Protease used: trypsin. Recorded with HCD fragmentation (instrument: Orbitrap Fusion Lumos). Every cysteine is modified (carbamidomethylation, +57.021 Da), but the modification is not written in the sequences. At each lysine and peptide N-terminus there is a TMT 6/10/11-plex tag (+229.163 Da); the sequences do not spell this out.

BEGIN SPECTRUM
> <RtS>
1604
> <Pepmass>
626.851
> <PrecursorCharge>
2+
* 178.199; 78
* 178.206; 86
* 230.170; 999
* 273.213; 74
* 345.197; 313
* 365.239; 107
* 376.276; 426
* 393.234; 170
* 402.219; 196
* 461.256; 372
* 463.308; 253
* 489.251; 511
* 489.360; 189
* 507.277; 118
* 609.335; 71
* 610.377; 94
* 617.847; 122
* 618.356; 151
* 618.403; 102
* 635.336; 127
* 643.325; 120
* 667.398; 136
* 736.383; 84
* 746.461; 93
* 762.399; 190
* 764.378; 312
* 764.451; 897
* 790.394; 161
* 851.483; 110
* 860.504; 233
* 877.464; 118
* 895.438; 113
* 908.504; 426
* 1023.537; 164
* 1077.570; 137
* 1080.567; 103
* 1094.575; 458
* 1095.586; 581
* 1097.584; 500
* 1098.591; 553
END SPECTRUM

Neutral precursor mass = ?
With 1.00728 as the proton mass, (m/z − 1.00728) × 2 = 1251.687 Da.

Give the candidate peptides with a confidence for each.
* DGSPGFSK, 0.99

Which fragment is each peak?
230.17: cleaved tag | 345.20: b1+ | 376.28: y1+ | 402.22: b2+ | 461.26: a3+ | 463.31: y2+ | 489.25: b3+ | 610.38: y3+ | 617.85: p-H2O++ | 643.33: b5+ | 667.40: y4+ | 762.40: a6+ | 764.45: y5+ | 790.39: b6+ | 851.48: y6+ | 908.50: y7+

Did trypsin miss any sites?
Missed sites: 0.